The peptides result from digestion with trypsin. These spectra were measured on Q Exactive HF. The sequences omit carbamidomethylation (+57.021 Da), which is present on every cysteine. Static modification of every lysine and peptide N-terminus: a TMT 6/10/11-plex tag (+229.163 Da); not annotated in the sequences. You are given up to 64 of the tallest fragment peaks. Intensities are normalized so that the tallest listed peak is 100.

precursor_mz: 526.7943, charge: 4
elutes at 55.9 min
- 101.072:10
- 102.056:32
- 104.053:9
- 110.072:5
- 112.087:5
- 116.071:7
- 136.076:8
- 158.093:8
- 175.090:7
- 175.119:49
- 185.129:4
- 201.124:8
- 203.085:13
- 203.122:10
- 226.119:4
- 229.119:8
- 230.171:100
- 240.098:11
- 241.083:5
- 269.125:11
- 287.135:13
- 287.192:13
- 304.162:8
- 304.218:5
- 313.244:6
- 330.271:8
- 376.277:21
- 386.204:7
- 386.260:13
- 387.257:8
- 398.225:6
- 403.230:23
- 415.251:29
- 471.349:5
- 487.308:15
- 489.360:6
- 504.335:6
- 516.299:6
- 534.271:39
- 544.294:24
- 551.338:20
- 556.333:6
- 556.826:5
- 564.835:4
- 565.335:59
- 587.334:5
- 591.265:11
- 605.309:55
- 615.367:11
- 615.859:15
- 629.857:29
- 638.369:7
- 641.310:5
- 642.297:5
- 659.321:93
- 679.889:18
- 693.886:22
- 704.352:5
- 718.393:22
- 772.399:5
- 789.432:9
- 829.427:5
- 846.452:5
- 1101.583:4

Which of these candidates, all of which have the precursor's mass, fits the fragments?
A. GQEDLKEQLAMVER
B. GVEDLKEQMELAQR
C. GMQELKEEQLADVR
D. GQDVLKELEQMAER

A: GQEDLKEQLAMVER. Matched b and y ions per candidate: 15 for A, 5 for B, 2 for C and 4 for D.

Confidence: firm
Marked peaks: Q immonium (101.072), E immonium (102.056), M immonium (104.053), R-NH3 immonium (112.087), y1-NH3+ (158.093), int(AM-CO) (175.090), y1+ (175.119), int(LA) (185.129), int(DL-CO) (201.124), int(AM) (203.085), int(DL) (229.119), intact tag (230.171), y2-NH3+ (287.135), b1+ (287.192), y2+ (304.162), y3-NH3+ (386.204), a2+ (387.257), b2-NH3+ (398.225), y3+ (403.230), b2+ (415.251), int(LK) (471.349), int(KE) (487.308), a3+ (516.299), y4+ (534.271), b3+ (544.294), b6-H2O++ (556.333), b6-NH3++ (556.826), b6++ (565.335), y5+ (605.309), int(KEQ) (615.367), b7++ (629.857), b4-H2O+ (641.310), b4-NH3+ (642.297), b4+ (659.321), b8++ (693.886), y6+ (718.393), b5+ (772.399), y7-NH3+ (829.427), y7+ (846.452)